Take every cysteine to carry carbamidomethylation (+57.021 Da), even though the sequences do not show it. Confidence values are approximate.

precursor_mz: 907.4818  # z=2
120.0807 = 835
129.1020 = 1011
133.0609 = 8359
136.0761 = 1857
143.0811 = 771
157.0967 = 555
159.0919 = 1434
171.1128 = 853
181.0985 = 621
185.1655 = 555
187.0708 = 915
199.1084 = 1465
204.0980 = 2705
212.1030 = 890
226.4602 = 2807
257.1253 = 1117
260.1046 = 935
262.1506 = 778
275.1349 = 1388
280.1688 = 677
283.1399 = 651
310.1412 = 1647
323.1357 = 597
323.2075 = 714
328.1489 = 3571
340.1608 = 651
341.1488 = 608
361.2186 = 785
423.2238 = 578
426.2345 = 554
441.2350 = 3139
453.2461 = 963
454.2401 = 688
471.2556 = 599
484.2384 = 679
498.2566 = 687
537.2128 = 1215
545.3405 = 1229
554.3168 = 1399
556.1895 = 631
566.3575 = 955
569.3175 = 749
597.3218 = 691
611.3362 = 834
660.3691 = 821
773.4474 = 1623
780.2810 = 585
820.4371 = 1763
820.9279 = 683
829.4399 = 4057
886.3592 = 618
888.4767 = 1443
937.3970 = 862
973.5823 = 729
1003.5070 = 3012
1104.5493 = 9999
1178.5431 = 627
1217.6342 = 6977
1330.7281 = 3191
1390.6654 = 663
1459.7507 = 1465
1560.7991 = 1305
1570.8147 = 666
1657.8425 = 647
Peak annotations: {"y2+": 262.1506, "y3+": 361.2186, "y5+": 545.3405, "y6+": 660.3691, "y7+": 773.4474, "y8+": 888.4767, "y9+": 1003.5070, "y10+": 1104.5493, "y11+": 1217.6342, "y12+": 1330.7281, "y13+": 1459.7507, "y14+": 1560.7991, "y15+": 1657.8425, "y15++": 829.4399, "b2+": 157.0967, "b5+": 484.2384, "b6+": 597.3218, "y15-H2O++": 820.4371, "y15-NH3++": 820.9279, "a2+": 129.1020, "internal-PT-CO": 171.1128, "internal-PT-H2O": 181.0985, "internal-DA": 187.0708, "internal-PT": 199.1084, "internal-PTE-H2O": 310.1412, "internal-PTE": 328.1489, "internal-PTEL": 441.2350, "internal-PTELL": 554.3168}
Peptide candidates: {"GVPTELLTDDIDALVSR": 0.99}
Modifications: none; Calculated mass: 1812.9469 Da; Mass error: +1.2 ppm; Intensity explained: 58%; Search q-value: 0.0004; Neutral mass: 1812.949 Da; Order not fixed by the main ion series: G1-V2, A13-L14, S16-R17

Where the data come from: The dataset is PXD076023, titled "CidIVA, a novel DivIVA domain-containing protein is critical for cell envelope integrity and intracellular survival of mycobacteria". Conditions of this sample: organism: Mycobacterium smegmatis; material: cell lysate immunoprecipitate; treatment: anti-FLAG pull-down; time: 12 h growth. The protease here was trypsin. Acquired on orbitrap with HCD.